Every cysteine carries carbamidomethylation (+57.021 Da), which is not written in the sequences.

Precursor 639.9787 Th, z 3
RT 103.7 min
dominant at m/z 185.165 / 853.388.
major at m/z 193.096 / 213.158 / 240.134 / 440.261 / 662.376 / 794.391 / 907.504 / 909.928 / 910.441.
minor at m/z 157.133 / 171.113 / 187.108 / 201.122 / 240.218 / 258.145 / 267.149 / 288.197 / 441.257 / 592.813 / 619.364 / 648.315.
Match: VLSYEREEVNEEFFK, weak
Peak assignments: 185.165: a2; 201.122: internal-LS; 213.158: b2; 441.257: y3; 853.388: y13(2+); 909.928: y14(2+)

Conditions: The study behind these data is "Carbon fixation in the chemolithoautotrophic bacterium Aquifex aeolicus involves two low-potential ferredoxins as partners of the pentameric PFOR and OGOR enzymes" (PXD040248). The biological source of the sample is Aquifex aeolicus. Recorded for this sample: strain: VF5; material: cells; medium: SME mineral medium with H2/CO2 and thiosulfate; time: late exponential phase; extract: soluble fraction. Peptides were generated by digestion with trypsin. The instrument was Q Exactive, and the fragmentation method was HCD.